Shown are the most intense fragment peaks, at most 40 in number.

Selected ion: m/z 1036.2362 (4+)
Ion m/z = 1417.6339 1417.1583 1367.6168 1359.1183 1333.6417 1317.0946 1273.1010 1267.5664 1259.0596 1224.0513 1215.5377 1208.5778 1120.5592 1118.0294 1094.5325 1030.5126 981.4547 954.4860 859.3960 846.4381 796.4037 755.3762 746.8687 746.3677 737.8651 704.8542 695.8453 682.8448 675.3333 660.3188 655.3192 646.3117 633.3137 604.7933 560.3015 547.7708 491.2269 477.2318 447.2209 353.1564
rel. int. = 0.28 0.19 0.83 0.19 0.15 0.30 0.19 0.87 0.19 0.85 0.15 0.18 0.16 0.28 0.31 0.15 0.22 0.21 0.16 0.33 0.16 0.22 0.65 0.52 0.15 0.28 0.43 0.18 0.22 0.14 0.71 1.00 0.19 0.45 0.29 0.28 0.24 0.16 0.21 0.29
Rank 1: TNHIGHTGYLNTVTVSPDGSLCASGGKD[-18.0106]GQAM[+15.9949]LWDLNEGK
How sure: unlikely
Alternative assignments: TNHIGHTGYLNTVTVSPDGSLCAS[-18.0106]GGKDGQAM[+15.9949]LWDLNEGK [unlikely]; TNHIGHTGYLNTVTVSPDGS[-18.0106]LCASGGKDGQAM[+15.9949]LWDLNEGK [unlikely]; TNHIGHTGYLNTVTVSPD[-18.0106]GSLCASGGKDGQAM[+15.9949]LWDLNEGK [unlikely]
Observed mass: 4140.916 Da
Peak identities under the best match:
m/z 353.1564: b(3)
m/z 447.2209: y(4)
m/z 491.2269: b(9)^2+
m/z 547.7708: b(10)^2+
m/z 560.3015: y(5)
m/z 604.7933: b(11)^2+
m/z 646.3117: b(12)-H2O^2+
m/z 655.3192: b(12)^2+
m/z 660.3188: b(6)
m/z 675.3333: y(6)
m/z 695.8453: b(13)-H2O^2+
m/z 704.8542: b(13)^2+
m/z 746.3677: b(14)-H2O^2+
m/z 746.8687: b(14)-NH3^2+
m/z 755.3762: b(14)^2+
m/z 796.4037: b(15)-NH3^2+
m/z 981.4547: b(9)
m/z 1094.5325: b(10)
m/z 1118.0294: y(22)^2+
m/z 1208.5778: b(11)
m/z 1215.5377: y(24)-NH3^2+
m/z 1224.0513: y(24)^2+
m/z 1259.0596: y(25)-NH3^2+
m/z 1267.5664: y(25)^2+
m/z 1317.0946: y(26)^2+
m/z 1359.1183: y(27)-NH3^2+
m/z 1367.6168: y(27)^2+
m/z 1417.1583: y(28)^2+

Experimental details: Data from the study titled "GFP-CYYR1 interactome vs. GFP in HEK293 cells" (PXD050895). The sample under study is from Homo sapiens. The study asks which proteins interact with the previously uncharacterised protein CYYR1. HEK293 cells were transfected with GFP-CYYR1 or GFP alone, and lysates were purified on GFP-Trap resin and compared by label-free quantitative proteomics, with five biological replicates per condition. Conditions of this sample: strain: HEK293; material: cell lysate; extract: GFP-Trap affinity pull-down. Protein cleavage by trypsin. Acquisition details: instrument Q Exactive HF-X, fragmentation HCD.